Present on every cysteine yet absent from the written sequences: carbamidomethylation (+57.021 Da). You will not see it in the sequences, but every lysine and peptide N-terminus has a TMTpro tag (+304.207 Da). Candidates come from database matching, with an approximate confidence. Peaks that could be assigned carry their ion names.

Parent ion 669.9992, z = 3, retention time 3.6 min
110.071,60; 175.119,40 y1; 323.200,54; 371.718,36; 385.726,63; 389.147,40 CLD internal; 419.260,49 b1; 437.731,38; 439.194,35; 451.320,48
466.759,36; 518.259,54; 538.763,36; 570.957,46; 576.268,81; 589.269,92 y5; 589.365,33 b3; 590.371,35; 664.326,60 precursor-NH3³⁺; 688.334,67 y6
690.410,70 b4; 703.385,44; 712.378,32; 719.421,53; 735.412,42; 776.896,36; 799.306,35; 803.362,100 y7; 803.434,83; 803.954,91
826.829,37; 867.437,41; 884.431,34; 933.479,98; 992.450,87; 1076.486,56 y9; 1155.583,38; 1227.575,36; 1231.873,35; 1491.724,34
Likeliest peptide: NLGTNQCLDVGENNR
Confidence: very strong, 99%
Alternatives: n/a
Mods: only the fixed ones
Precursor mass error: -0.3 ppm
Matched intensity: 29%
Bonds covered: 8 of 14
Organism: Homo sapiens
Order not shown by the fragments: L2-G3, N5-Q6, C7-L8, G11-N14

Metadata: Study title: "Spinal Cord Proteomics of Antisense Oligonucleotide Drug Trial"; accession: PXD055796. The sample derives from Homo sapiens. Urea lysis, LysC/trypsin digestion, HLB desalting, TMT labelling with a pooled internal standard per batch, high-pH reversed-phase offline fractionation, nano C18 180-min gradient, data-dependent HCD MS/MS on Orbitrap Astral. The sample: run type: fraction series; material: spinal cord tissue; extract: high-pH reversed-phase peptide fraction; fraction: 56. Protease for the digest: trypsin. Instrument used: Orbitrap Astral. Fragmentation used: HCD.